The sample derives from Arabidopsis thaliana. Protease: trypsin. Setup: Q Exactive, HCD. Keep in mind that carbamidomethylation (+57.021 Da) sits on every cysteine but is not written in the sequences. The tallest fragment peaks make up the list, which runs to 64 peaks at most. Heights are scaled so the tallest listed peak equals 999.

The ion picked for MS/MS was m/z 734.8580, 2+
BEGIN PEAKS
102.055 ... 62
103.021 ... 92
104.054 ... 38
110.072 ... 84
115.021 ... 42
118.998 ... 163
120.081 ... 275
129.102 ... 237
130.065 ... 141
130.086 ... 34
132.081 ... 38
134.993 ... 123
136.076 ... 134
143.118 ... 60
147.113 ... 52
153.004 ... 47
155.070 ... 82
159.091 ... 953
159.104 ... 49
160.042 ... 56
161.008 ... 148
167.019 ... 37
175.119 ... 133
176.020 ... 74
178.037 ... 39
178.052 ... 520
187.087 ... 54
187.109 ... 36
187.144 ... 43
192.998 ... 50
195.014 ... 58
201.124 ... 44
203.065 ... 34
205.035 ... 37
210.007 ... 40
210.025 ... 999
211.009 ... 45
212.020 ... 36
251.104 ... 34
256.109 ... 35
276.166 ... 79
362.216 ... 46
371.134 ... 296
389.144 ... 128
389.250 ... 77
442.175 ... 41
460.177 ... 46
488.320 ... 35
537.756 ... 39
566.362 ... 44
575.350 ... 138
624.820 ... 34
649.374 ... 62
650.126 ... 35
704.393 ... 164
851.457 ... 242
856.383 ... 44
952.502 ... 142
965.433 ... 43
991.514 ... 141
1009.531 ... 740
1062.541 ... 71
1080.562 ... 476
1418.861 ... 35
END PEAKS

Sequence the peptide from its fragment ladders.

The precursor has m/z 734.8580 and charge 2+, which gives a neutral mass of 1467.701 Da.

y series, C-terminal residue first, counted from water plus a proton (19.018):
y1 175.119: +156.101 = R
y2 276.166: +101.047 = T
y3 389.250: +113.084 = L/I
y4 488.320: +99.070 = V
y5 575.350: +87.030 = S
y6 704.393: +129.043 = E
y7 851.457: +147.064 = F
y8 952.502: +101.045 = T
y9 1009.531: +57.029 = G
y10 1080.562: +71.031 = A
Gap between the last y ion and the whole peptide (MH+): 388.15 = a stretch of undetermined residues

The b series goes from the N-terminus, and its starting value is a proton (1.007):
b2 203.065: +202.058 = possibly A + M, or D + S
b3 389.144: +186.079 = W
b4 460.177: +71.033 = A

Reading, N- to C-terminus: [202.058 Da]WAGTFESVLTR (unresolved stretches are given as masses). L = Leu or Ile.

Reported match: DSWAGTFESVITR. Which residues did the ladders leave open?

202.058 = DS (calculated 202.059)
Its calculated mass is 1467.699 Da, and the precursor gives 1467.701.

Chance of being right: 99%
Annotation:
m/z 175.119: y1 +R
m/z 276.166: y2 +T
m/z 389.250: y3 +I
m/z 488.320: y4 +V
m/z 575.350: y5 +S
m/z 704.393: y6 +E
m/z 851.457: y7 +F
m/z 952.502: y8 +T
m/z 1009.531: y9 +G
m/z 1080.562: y10 +A
m/z 203.065: b2 +DS
m/z 389.144: b3 +W
m/z 460.177: b4 +A
m/z 991.514: y9-H2O
m/z 1062.541: y10-H2O
m/z 624.820: y11-H2O^2
m/z 371.134: b3-H2O
m/z 442.175: b4-H2O
m/z 187.109: int. SV
m/z 102.055: imm. E
m/z 120.081: imm. F
m/z 159.091: imm. W